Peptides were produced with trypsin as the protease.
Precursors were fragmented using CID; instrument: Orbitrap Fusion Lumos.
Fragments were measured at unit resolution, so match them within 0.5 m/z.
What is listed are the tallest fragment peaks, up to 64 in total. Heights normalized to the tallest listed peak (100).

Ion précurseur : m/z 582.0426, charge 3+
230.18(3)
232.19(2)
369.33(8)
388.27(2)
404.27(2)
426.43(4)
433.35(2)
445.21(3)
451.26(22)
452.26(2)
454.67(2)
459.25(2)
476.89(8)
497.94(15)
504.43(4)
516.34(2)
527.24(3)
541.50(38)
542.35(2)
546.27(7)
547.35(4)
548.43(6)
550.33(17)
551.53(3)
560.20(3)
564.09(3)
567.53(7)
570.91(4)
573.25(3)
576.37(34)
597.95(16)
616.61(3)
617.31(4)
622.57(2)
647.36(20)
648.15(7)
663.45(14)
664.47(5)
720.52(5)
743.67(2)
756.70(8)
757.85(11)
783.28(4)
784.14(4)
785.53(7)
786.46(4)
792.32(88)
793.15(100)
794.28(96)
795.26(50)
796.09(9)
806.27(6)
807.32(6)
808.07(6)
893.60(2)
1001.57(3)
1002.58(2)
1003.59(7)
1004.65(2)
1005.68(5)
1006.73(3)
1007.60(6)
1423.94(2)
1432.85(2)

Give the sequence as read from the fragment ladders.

The precursor ion at m/z 582.0426 carries charge 3+, so its neutral mass is 1743.106 Da.

In the y series, reading runs from the C-terminus and begins at water plus a proton (19.018):
y1 451.26: +432.24 = K(+304.21)
y2 550.33: +99.07 = V
y3 663.45: +113.12 = L/I
y4 792.32: +128.87 = E
y5 893.60: +101.28 = T
y6 1007.60: +114.00 = N
Step from the last y ion to MH+: 736.51 = K(+304.21) with the terminal +304.21

Match = (+304.21)-K(+304.21)NTELVK(+304.21), mass (calc.) = 1743.108 Da. The mass differences alone cannot distinguish L from I.

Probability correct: 99%
Matched peaks:
| m/z | ion |
|---|---|
| 451.26 | y1 |
| 550.33 | y2 |
| 663.45 | y3 |
| 792.32 | y4 |
| 893.60 | y5 |
| 1007.60 | y6 |
| 504.43 | y6^2+ |
| 369.33 | b1^2+ |
| 426.43 | b2^2+ |
| 476.89 | b3^2+ |
| 541.50 | b4^2+ |
| 597.95 | b5^2+ |
| 647.36 | b6^2+ |
| 433.35 | y1-H2O |
| 576.37 | p-H2O^3+ |
| 452.26 | y1 iso1 |
| 551.53 | y2 iso1 |
| 664.47 | y3 iso1 |